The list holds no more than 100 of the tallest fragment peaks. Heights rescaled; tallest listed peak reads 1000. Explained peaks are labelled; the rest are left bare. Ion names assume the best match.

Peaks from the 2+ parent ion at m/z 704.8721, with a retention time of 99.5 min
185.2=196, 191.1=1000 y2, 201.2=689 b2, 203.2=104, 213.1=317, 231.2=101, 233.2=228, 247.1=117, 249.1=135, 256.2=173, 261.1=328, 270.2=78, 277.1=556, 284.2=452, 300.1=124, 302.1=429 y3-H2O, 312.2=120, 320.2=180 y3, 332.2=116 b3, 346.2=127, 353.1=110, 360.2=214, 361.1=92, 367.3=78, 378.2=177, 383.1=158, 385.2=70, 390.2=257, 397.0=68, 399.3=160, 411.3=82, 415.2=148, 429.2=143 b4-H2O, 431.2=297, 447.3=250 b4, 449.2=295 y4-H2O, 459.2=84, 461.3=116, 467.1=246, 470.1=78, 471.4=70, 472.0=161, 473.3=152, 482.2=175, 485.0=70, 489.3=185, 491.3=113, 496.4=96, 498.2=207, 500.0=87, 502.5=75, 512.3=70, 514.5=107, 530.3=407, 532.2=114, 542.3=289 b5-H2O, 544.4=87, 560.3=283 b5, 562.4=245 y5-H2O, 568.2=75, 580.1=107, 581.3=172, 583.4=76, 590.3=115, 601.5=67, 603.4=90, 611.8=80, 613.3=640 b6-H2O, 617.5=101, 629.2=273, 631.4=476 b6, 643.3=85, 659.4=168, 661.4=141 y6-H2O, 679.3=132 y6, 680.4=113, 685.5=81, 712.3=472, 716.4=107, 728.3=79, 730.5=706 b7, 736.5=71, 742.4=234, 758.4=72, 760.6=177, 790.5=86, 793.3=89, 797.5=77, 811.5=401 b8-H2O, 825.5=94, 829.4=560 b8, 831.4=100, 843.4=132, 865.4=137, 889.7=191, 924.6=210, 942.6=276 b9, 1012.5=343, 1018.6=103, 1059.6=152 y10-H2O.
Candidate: TVMDLAVVLFETA [99%]
Modified residues: none; Elemental formula: C64H105N13O20S; Precursor mass error: -1.6 ppm; Backbone bonds with an ion: 10 of 12; Organism: Mus musculus; Precursor neutral mass: 1407.730 Da; Residues the ladder does not order: T1-V2, T12-A13

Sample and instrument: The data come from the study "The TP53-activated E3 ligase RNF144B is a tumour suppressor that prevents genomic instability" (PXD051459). Taxon: Mus musculus. Experimental condition: material: oncogene-expressing (E1A, HRas G12V) mouse embryonic fibroblasts; genotype: Rnf144b knockdown (shRNA); medium: DMEM with 10% FBS. The digesting enzyme was trypsin. How were the spectra acquired? On Orbitrap Eclipse, using HCD. Fragment masses are of low resolution, good to about 0.5 m/z.